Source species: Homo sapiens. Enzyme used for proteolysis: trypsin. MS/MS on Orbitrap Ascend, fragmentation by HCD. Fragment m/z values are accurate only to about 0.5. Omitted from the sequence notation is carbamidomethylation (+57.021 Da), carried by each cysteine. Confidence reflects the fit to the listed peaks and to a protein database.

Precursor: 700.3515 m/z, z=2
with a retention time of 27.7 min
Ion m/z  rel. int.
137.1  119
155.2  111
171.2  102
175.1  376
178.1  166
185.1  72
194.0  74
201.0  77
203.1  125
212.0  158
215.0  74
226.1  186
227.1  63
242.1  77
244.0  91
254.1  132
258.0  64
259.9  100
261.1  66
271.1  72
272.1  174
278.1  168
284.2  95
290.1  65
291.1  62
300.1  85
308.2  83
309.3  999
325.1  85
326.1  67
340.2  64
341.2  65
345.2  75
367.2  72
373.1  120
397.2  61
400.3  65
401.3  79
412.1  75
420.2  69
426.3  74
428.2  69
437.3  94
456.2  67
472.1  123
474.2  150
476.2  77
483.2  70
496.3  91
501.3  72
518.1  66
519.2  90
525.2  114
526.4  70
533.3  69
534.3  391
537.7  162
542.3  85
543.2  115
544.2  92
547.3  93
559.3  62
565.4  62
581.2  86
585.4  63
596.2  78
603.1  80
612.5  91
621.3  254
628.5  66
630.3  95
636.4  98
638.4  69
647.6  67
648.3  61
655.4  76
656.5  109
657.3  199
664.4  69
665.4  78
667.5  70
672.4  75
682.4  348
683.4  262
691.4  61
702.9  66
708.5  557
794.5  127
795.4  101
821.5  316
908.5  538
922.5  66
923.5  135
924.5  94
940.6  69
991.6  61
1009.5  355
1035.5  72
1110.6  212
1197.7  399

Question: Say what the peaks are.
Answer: y1-H2O = 137.1, y1 = 155.2, a2 = 175.1, b2-H2O = 185.1, y2-H2O = 194.0, b2 = 203.1, y2 = 212.0, b3-H2O = 272.1, b3 = 290.1, y3 = 309.3, b4-H2O = 373.1, y4-NH3 = 420.2, y4 = 437.3, b5-H2O = 474.2, y5 = 534.3, y6 = 621.3, a7 = 664.4, y7 = 708.5, y8 = 821.5, y9 = 908.5, y10-H2O = 991.6, y10 = 1009.5, y11 = 1110.6, y12 = 1197.7

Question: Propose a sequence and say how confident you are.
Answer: {"AMSTTSISSPQPGK[+8.0142]": "99%"}